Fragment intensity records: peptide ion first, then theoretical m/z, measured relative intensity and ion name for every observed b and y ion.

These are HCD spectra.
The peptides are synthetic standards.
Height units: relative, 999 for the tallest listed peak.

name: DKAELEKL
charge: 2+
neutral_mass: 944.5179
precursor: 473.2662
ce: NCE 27
mz_values: [132.1019, 244.1292, 260.1969, 315.1663, 389.2395, 407.7189, 415.7527, 444.2089, 502.3235, 557.2930, 631.3661, 686.3356, 702.4033, 814.4305]
intensity_values: [190, 360, 380, 160, 110, 80, 649, 180, 190, 140, 270, 400, 999, 170]
ann: ["y1", "b2", "y2", "b3", "y3", "b7²⁺", "y7²⁺", "b4", "y4", "b5", "y5", "b6", "y6", "b7"]

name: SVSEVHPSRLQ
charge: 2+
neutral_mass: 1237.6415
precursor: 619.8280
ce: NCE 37
mz_values: [147.0764, 187.1077, 260.1605, 274.1397, 300.6768, 369.2063, 403.1823, 416.2616, 418.7405, 483.2618, 490.2514, 502.2508, 503.2936, 526.7778, 576.3120, 600.3464, 639.3097, 737.4053, 836.4737, 965.5163, 1052.5483]
intensity_values: [50, 180, 10, 70, 20, 130, 100, 20, 10, 10, 10, 20, 50, 50, 10, 999, 30, 440, 140, 60, 210]
ann: ["y1", "b2", "y2", "b3", "y5²⁺", "y6²⁺", "b4", "y3", "y7²⁺", "y8²⁺", "b9²⁺", "b5", "y4", "y9²⁺", "y10²⁺", "y5", "b6", "y6", "y7", "y8", "y9"]

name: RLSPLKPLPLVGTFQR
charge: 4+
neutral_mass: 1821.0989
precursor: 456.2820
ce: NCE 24
mz_values: [175.1190, 225.6266, 276.1505, 303.1775, 304.6612, 334.8868, 354.1954, 357.2245, 450.2459, 453.3002, 501.8266, 551.2936, 558.3686, 567.3613, 607.9028, 608.3151, 636.4135, 695.4563, 707.3835, 905.5931]
intensity_values: [20, 20, 30, 40, 30, 60, 30, 40, 180, 849, 30, 90, 999, 80, 110, 509, 50, 30, 90, 20]
ann: ["y1", "y3²⁺", "y4²⁺", "y2", "y5²⁺", "b9³⁺", "y6²⁺", "b3", "y3", "b8²⁺", "b9²⁺", "y4", "b10²⁺", "b5", "b11²⁺", "y5", "b12²⁺", "b6", "y6", "b8"]

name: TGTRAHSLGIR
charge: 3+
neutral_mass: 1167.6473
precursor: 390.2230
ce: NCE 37
mz_values: [159.0764, 175.1190, 288.2030, 312.6642, 345.2245, 356.1803, 416.2252, 455.2725, 458.3085, 505.7963, 534.3071, 545.3406, 624.3212, 682.3995, 753.4366]
intensity_values: [110, 999, 30, 110, 430, 20, 130, 20, 250, 60, 190, 420, 60, 90, 80]
ann: ["b2", "y1", "y2", "b6²⁺", "y3", "b7²⁺", "b4", "y8²⁺", "y4", "y9²⁺", "y10²⁺", "y5", "b6", "y6", "y7"]

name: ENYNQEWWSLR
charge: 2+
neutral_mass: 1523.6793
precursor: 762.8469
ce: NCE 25
mz_values: [175.1190, 244.0928, 288.2030, 375.2350, 407.1561, 502.7511, 521.1990, 559.7725, 561.3143, 641.3042, 649.2576, 698.3256, 747.3937, 778.3002, 876.4363, 964.3795, 1004.4948, 1118.5377, 1150.4589, 1281.6011]
intensity_values: [260, 430, 200, 999, 110, 20, 60, 50, 919, 120, 80, 30, 809, 70, 629, 50, 380, 440, 20, 220]
ann: ["y1", "b2", "y2", "y3", "b3", "y7²⁺", "b4", "y8²⁺", "y4", "y9²⁺", "b5", "y10²⁺", "y5", "b6", "y6", "b7", "y7", "y8", "b8", "y9"]

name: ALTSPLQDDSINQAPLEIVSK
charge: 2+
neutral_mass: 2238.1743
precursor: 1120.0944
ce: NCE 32
mz_values: [147.1128, 185.1284, 234.1448, 286.1761, 333.2133, 373.2082, 446.2973, 470.2609, 575.3399, 583.3450, 688.4240, 711.4036, 785.4767, 826.4305, 828.9256, 856.5139, 933.9940, 941.4575, 977.5100, 984.5724, 1028.4895, 1098.6154, 1141.5735, 1211.6995, 1255.6165, 1298.7314, 1383.6750, 1413.7584, 1454.7122, 1528.7853, 1656.8439, 1769.9280, 1866.9807]
intensity_values: [90, 220, 380, 110, 390, 40, 320, 50, 160, 40, 30, 40, 999, 20, 20, 340, 160, 20, 30, 80, 20, 280, 20, 70, 20, 100, 20, 80, 40, 130, 50, 20, 60]
ann: ["y1", "b2", "y2", "b3", "y3", "b4", "y4", "b5", "y5", "b6", "y6", "b7", "y7", "b8", "y15²⁺", "y8", "y17²⁺", "b9", "y18²⁺", "y9", "b10", "y10", "b11", "y11", "b12", "y12", "b13", "y13", "b14", "y14", "y15", "y16", "y17"]

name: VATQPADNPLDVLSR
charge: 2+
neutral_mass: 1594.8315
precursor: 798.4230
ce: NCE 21
mz_values: [171.1128, 262.1510, 272.1605, 375.2350, 400.2191, 474.3035, 589.3304, 598.8171, 662.8464, 683.3359, 713.3702, 748.8888, 797.3788, 799.4672, 913.5101, 1028.5371, 1099.5742, 1196.6270]
intensity_values: [129, 97, 97, 129, 451, 64, 32, 419, 161, 64, 258, 64, 64, 161, 97, 64, 32, 999]
ann: ["b2", "y2", "b3", "y3", "b4", "y4", "y5", "y11²⁺", "y12²⁺", "b7", "y13²⁺", "y14²⁺", "b8", "y7", "y8", "y9", "y10", "y11"]

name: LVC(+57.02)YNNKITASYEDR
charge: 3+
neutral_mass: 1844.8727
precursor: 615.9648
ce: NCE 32
mz_values: [175.1190, 213.1598, 290.1459, 373.1904, 419.1885, 582.2518, 598.7990, 655.8204, 669.2839, 737.3521, 740.3210, 764.3396, 817.3674, 841.3687, 866.9016, 892.4346, 954.4527, 1005.5186, 1082.5476, 1196.5906, 1310.6335]
intensity_values: [200, 250, 140, 90, 80, 150, 20, 60, 370, 140, 420, 30, 889, 999, 170, 50, 549, 30, 100, 80, 30]
ann: ["y1", "b2", "y2", "b3", "y3", "y4", "y10²⁺", "y11²⁺", "y5", "y12²⁺", "y6", "b6", "y13²⁺", "y7", "y14²⁺", "b7", "y8", "b8", "y9", "y10", "y11"]

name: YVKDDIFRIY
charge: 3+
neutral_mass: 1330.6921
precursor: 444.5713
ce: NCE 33
mz_values: [182.0812, 263.1390, 295.1652, 299.6710, 311.1476, 451.2664, 506.2609, 519.2744, 535.2875, 584.8217, 598.3348, 621.2878, 711.4188, 734.3719, 826.4457, 941.4727]
intensity_values: [80, 50, 40, 20, 80, 230, 40, 60, 170, 40, 999, 250, 100, 20, 70, 210]
ann: ["y1", "b2", "y2", "y4²⁺", "b5²⁺", "y3", "b4", "b8²⁺", "y8²⁺", "y9²⁺", "y4", "b5", "y5", "b6", "y6", "y7"]

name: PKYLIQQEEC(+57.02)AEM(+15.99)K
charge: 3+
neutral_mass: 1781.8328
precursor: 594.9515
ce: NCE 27
mz_values: [147.1128, 226.1550, 294.1482, 308.1969, 327.6329, 372.2262, 389.2183, 392.1542, 423.1908, 436.2554, 494.2279, 500.7767, 502.3024, 520.7048, 565.2980, 584.7341, 615.3865, 641.2761, 645.3134, 654.2585, 743.4450, 745.3532, 779.3498, 783.3011, 818.8709, 843.3973, 871.5036, 912.3438, 1000.5462, 1040.4023, 1129.5887, 1168.4609]
intensity_values: [140, 340, 390, 50, 130, 190, 190, 40, 190, 180, 420, 230, 400, 50, 210, 170, 579, 100, 40, 769, 300, 50, 90, 999, 30, 130, 160, 929, 50, 509, 40, 80]
ann: ["y1", "b2", "y2", "b5²⁺", "y5²⁺", "b6²⁺", "b3", "y6²⁺", "y3", "b7²⁺", "y4", "b8²⁺", "b4", "y8²⁺", "b9²⁺", "y9²⁺", "b5", "y10²⁺", "b10²⁺", "y5", "b6", "b12²⁺", "y12²⁺", "y6", "b13²⁺", "y13²⁺", "b7", "y7", "b8", "y8", "b9", "y9"]

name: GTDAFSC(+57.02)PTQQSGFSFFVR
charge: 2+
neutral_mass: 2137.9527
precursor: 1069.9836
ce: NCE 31
mz_values: [159.0764, 175.1190, 274.1034, 274.1874, 345.1405, 421.2558, 492.2089, 568.3242, 579.2409, 655.3562, 700.8515, 739.2715, 780.8668, 802.4246, 859.4461, 946.4781, 1074.5367, 1202.5953, 1303.6429, 1400.6957, 1560.7263, 1647.7584]
intensity_values: [50, 200, 260, 90, 330, 220, 160, 120, 90, 280, 170, 90, 130, 70, 240, 500, 320, 150, 100, 999, 130, 130]
ann: ["b2", "y1", "b3", "y2", "b4", "y3", "b5", "y4", "b6", "y5", "y12²⁺", "b7", "y13²⁺", "y6", "y7", "y8", "y9", "y10", "y11", "y12", "y13", "y14"]

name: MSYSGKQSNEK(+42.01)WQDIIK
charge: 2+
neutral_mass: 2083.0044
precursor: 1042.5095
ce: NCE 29
mz_values: [147.1128, 219.0798, 260.1969, 373.2809, 382.1431, 469.1751, 488.3079, 616.3665, 779.9149, 782.3502, 802.4457, 808.4255, 851.9416, 856.3727, 972.5513, 1101.5939, 1215.6368, 1282.5732, 1302.6688, 1430.7274]
intensity_values: [569, 200, 799, 519, 290, 180, 619, 739, 180, 679, 839, 190, 200, 549, 290, 230, 220, 280, 999, 619]
ann: ["y1", "b2", "y2", "y3", "b3", "b4", "y4", "y5", "y12²⁺", "b7", "y6", "y13²⁺", "y14²⁺", "b14²⁺", "y7", "y8", "y9", "b11", "y10", "y11"]